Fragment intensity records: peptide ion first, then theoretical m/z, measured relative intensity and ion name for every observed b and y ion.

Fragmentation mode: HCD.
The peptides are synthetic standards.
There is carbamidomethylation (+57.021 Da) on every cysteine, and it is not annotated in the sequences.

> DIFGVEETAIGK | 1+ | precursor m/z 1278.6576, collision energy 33
  204.134; 26 "y2"
  229.118; 28 "b2"
  317.218; 30 "y3"
  388.255; 34 "y4"
  433.208; 100 "b4"
  489.303; 67 "y5"
  532.277; 61 "b5"
  618.346; 33 "y6"
  661.319; 25 "b6"
  747.388; 25 "y7"
  790.362; 17 "b7"
  891.409; 28 "b8"

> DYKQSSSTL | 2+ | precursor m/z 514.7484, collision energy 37
  132.102; 100 "y1"
  233.150; 69 "y2"
  268.129; 1 "b4++"
  279.098; 12 "b2"
  311.645; 1 "b5++"
  320.182; 1 "y3"
  407.193; 9 "b3"
  449.201; 1 "b8++"
  535.251; 28 "b4"
  622.283; 13 "b5"
  709.315; 6 "b6"
  750.399; 19 "y7"
  796.347; 2 "b7"

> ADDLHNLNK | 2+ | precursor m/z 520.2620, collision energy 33
  147.113; 48 "y1"
  187.071; 47 "b2"
  261.156; 47 "y2"
  302.098; 100 "b3"
  313.174; 30 "y5++"
  333.646; 1 "b6++"
  369.716; 29 "y6++"
  374.240; 17 "y3"
  415.182; 4 "b4"
  427.230; 41 "y7++"
  484.743; 42 "y8++"
  488.283; 60 "y4"
  552.241; 37 "b5"
  625.342; 85 "y5"
  666.284; 45 "b6"
  738.426; 18 "y6"
  779.368; 31 "b7"
  853.453; 24 "y7"
  893.411; 12 "b8"
  968.480; 9 "y8"

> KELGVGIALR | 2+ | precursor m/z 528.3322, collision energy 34
  175.119; 19 "y1"
  258.145; 15 "b2"
  288.203; 2 "y2"
  314.711; 1 "y6++"
  359.240; 8 "y3"
  371.229; 13 "b3"
  399.763; 1 "y8++"
  428.250; 3 "b4"
  472.324; 5 "y4"
  527.319; 7 "b5"
  529.346; 50 "y5"
  584.340; 1 "b6"
  628.414; 14 "y6"
  685.436; 68 "y7"
  697.424; 2 "b7"
  768.461; 2 "b8"
  798.520; 100 "y8"
  881.545; 1 "b9"
  927.562; 58 "y9"

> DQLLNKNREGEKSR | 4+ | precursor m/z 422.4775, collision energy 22
  175.119; 1 "y1"
  195.627; 1 "y3++"
  244.093; 15 "b2"
  262.151; 1 "y2"
  288.659; 3 "y5++"
  325.837; 1 "y8+++"
  357.177; 2 "b3"
  368.535; 1 "y9+++"
  390.207; 2 "b10+++"
  406.550; 7 "y10+++"
  413.725; 31 "b7++"
  444.244; 27 "y11+++"
  470.261; 1 "b4"
  481.939; 100 "y12+++"
  488.252; 2 "y8++"
  519.289; 5 "y4"
  524.625; 3 "y13+++"
  552.299; 1 "y9++"
  556.296; 3 "b9++"
  609.321; 4 "y10++"
  649.328; 1 "b11++"
  665.863; 1 "y11++"